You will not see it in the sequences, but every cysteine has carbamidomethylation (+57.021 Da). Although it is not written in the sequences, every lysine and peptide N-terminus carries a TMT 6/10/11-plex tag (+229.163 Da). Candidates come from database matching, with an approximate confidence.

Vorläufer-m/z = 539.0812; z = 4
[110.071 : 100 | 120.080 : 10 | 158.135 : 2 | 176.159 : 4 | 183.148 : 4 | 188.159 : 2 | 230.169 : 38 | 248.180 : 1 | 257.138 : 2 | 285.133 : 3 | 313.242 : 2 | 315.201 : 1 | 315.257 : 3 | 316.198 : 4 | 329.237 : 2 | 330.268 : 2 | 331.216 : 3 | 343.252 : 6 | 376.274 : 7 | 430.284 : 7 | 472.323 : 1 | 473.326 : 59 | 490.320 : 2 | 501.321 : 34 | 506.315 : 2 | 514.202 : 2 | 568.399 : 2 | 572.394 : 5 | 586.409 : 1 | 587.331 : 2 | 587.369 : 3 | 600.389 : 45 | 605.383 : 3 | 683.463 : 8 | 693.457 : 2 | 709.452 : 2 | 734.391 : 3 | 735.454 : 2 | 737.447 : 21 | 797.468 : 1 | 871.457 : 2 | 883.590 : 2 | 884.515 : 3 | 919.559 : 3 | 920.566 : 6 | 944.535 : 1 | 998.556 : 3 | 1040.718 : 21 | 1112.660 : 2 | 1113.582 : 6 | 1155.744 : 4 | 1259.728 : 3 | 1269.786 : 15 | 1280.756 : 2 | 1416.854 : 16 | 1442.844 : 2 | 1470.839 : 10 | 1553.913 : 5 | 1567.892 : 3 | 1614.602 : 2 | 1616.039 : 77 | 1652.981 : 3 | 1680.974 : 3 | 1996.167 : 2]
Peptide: TVAVHFNDKPIPK
Confidence: 99%
PTMs: only the fixed ones
Calculated monoisotopic mass: 2152.2977 Da
Cleavages seen: 12 of 12
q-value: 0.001
Species: Nematostella vectensis
Observed mass: 2152.296 Da
Order not shown by the fragments: none
Peak annotations: imm. H (110.071); y2 (473.326); b4 (600.389); tag ion (230.169); b3 (501.321); b5 (737.447); y5 (1040.718); y8 (1416.854); y7 (1269.786); b9 (1470.839); imm. F (120.080); y4 (683.463); b2 (430.284); y1 (376.274); b8 (1113.582); a4 (572.394); y9 (1553.913); y6 (1155.744); b10 (1567.892); b1 (331.216); b7 (998.556); internal HF (285.133); y10 (1652.981); b11 (1680.974); b6 (884.515); internal HF-CO (257.138); internal NDK (587.331); a5 (709.452); y3-H2O (568.399); a9 (1442.844); internal HFND (514.202); y3 (586.409)

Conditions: The sample originates from Nematostella vectensis. Sample conditions: material: decellularized mesoglea (extracellular matrix). Digest: trypsin. Mass spectrometer used: Q Exactive.